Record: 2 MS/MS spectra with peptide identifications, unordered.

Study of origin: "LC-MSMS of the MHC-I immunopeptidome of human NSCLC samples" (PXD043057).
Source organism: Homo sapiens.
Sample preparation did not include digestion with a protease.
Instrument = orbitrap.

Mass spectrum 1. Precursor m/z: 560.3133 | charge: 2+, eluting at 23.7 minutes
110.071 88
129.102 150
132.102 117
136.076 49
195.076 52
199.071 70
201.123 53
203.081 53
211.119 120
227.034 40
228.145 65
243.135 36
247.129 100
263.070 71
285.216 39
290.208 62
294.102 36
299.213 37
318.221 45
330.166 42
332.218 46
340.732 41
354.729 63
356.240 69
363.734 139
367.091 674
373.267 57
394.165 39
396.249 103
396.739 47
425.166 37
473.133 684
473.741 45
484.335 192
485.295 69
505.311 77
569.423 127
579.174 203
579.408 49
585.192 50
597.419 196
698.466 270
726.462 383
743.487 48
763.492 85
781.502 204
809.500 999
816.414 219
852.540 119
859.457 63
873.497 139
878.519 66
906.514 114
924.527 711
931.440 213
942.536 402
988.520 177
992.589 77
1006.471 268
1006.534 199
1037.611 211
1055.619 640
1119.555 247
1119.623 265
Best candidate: ARKKLEM[Oxidation]DL (confident, 99%)
Mass error: +0.2 ppm
Bond coverage: 7 of 8
From protein: Myosin-9 (MYH9, P35579)
Measured neutral mass: 1118.612 Da
Assigned peaks: 132.10: y1 | 211.12: b2-NH3 | 228.15: b2 | 247.13: y2 | 290.21: b5-H2O^2 | 299.21: b5^2 | 330.17: y3-CH4SO | 354.73: b6-H2O^2 | 356.24: b3 | 363.73: b6^2 | 394.17: y3 | 484.34: b4 | 569.42: a5 | 579.41: b5-H2O | 597.42: b5 | 698.47: a6 | 726.46: b6 | 809.50: b7-CH4SO | 873.50: b7 | 924.53: b8-CH4SO | 988.52: b8 | 1119.62: prec

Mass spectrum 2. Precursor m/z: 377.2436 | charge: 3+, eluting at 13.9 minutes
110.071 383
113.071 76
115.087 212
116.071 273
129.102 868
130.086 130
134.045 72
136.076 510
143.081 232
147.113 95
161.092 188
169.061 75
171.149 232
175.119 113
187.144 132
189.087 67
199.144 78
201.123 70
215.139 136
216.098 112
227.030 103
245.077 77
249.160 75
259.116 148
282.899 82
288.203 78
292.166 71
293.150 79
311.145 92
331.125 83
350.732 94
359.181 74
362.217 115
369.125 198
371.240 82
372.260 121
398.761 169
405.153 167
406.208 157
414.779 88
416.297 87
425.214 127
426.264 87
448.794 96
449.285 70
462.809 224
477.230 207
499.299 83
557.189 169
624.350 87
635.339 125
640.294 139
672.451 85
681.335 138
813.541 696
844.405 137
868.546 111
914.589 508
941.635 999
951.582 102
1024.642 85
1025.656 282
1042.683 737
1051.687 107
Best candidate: STLRQKIRK (probable, 90%)
Mass error: -0.1 ppm
Bond coverage: 6 of 8
Measured neutral mass: 1128.709 Da
Assigned peaks: 129.10: y1-H2O | 130.09: y1-NH3 | 147.11: y1 | 161.09: a2 | 189.09: b2 | 371.24: prec-H2O^3 | 414.78: y6^2 | 416.30: y3 | 462.81: y7-NH3^2 | 499.30: int TLRQ | 672.45: y5 | 941.64: y7 | 1025.66: y8-NH3 | 1042.68: y8